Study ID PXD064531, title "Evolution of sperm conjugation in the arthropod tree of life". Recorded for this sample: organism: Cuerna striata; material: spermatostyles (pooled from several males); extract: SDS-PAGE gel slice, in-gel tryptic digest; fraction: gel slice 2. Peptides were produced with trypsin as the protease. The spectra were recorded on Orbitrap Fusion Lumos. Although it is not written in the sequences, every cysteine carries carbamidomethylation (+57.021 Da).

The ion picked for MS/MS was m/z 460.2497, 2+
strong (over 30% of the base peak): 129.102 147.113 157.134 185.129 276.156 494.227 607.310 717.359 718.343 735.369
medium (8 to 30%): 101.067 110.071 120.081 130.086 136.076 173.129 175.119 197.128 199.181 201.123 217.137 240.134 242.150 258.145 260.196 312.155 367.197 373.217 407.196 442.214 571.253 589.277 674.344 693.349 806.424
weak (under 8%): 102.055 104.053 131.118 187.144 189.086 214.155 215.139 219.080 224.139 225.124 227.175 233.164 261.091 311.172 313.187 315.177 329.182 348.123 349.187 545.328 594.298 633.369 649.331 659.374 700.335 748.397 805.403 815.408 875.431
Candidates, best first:
  ALQLSMEK	0.99
Mods: none
Mass error: +0.4 ppm
Explained intensity: 67%
Bonds covered: 6 of 7
Protein match: T-complex protein 1 subunit eta (g.26157, A0A1B6F0B1)
Fragment ions: 147.113: y1; 276.156: y2; 407.196: y3; 494.227: y4; 607.310: y5; 735.369: y6; 185.129: b2; 313.187: b3; 129.102: y1-18; 130.086: y1-17; 258.145: y2-18; 717.359: y6-18; 718.343: y6-17; 157.134: a2; 173.129: int LS-28; 201.123: int LS; 214.155: int LQ-28; 219.080: int SM; 242.150: int LQ; 261.091: int ME; 311.172: int QLS-18; 329.182: int QLS; 348.123: int SME; 102.055: imm. E; 104.053: imm. M